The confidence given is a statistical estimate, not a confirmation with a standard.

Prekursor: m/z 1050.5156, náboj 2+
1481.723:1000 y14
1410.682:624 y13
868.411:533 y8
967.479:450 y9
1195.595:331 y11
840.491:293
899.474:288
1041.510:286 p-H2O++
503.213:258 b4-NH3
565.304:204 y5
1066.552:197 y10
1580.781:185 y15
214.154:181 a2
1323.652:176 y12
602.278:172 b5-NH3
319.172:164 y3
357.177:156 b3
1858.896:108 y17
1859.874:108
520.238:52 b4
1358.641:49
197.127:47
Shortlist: {"QIDYVASQEVVSTDFVGSR": "very high, 99%"}
PTMs: none; Molecular formula: C91H142N24O33; Calculated monoisotopic mass: 2099.0171 Da; Cleavages seen: 12 of 18; Protein: Glyceraldehyde-3-phosphate dehydrogenase (gapB, Q88KZ0); Protein's organism: Pseudomonas putida; Measured neutral mass: 2099.017 Da; Order taken from the database: Q1-I2, S12-D14, F15-V16, G17-R19

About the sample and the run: This sample is of Pseudomonas putida KT2440 origin. For digestion, trypsin was used. Instrument: LTQ Orbitrap XL.